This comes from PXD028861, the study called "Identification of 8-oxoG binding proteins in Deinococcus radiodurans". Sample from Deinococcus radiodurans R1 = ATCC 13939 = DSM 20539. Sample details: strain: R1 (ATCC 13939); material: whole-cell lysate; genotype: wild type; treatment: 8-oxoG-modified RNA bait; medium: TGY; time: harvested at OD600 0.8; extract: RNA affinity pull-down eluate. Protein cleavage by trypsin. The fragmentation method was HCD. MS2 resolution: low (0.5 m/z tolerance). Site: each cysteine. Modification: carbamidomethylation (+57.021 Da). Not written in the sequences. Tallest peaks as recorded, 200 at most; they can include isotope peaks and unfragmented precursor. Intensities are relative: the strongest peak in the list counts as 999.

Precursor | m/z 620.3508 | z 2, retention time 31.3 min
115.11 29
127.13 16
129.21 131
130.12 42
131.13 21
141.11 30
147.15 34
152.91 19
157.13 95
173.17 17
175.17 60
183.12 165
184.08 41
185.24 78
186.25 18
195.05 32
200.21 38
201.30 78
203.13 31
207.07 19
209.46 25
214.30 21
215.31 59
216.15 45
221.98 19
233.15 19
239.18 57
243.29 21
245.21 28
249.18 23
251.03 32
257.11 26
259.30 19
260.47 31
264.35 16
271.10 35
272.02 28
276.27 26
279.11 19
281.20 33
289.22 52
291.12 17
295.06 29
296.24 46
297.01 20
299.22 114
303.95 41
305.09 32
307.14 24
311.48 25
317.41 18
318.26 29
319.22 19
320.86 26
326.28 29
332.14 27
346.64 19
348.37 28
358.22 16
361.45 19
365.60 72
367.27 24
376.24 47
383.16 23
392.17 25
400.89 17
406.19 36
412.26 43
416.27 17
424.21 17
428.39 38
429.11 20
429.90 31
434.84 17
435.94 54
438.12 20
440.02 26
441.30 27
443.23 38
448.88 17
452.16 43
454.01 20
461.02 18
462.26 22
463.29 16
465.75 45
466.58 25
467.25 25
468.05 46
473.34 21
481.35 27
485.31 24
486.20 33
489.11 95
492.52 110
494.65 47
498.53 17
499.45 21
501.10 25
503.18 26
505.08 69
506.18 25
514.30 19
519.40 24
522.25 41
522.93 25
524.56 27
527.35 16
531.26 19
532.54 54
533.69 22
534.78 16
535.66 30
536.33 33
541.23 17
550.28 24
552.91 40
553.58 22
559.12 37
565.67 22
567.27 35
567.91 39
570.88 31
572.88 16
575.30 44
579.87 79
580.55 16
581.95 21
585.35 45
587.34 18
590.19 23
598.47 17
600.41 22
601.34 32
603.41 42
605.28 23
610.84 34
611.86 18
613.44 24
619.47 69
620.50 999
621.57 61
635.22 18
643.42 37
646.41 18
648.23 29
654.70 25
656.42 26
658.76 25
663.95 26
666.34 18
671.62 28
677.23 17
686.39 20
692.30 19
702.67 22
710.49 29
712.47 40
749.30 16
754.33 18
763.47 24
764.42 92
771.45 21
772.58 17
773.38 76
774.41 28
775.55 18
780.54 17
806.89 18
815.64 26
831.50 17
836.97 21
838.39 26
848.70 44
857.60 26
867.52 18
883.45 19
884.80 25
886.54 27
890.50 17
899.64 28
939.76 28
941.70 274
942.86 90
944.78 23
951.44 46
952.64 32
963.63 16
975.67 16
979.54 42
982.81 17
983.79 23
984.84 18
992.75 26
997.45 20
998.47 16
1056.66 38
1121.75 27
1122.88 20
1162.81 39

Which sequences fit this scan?
1) KAVPAPTDAELK (confidence 0.95)

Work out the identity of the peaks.
147.15 (y1) | 575.30 (y5) | 773.38 (y7) | 941.70 (y9) | 200.21 (b2) | 299.22 (b3) | 467.25 (b5) | 780.54 (b8) | 129.21 (y1-H2O) | 183.12 (b2-NH3) | 281.20 (b3-H2O) | 774.41 (y7 M+1) | 942.86 (y9 M+1)

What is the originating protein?
peptidylprolyl isomerase (DR_0071, Q9RY79), residues 181 to 192.

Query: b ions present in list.
b2, b3, b5 and b8.

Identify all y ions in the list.
y1, y5, y7 and y9.